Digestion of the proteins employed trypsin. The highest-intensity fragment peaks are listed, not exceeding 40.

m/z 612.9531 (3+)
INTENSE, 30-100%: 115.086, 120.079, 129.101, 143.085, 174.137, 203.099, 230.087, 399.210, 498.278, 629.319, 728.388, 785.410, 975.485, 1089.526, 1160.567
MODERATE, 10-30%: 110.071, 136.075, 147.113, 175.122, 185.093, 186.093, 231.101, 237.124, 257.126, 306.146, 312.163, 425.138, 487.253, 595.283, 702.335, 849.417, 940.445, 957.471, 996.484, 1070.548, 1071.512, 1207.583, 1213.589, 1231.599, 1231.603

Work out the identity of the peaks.
imm(H) at 110.071, a2 at 115.086, imm(F) at 120.079, b3 at 257.126, internal SFA at 306.146, y3 at 399.210, y4 at 498.278, y5 at 629.319, y6 at 728.388, y7 at 785.410, y8-H2O at 957.471, y8 at 975.485, y9-H2O at 1071.512, y9 at 1089.526, y10 at 1160.567, y11-H2O at 1213.589, y11 at 1231.599

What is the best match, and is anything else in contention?
AANDSFAANW[+3.9949]GVMVSHR
Conf.: 90%

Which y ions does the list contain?
y3, y4, y5, y6, y7, y8, y9, y10 and y11.

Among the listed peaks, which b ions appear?
b3.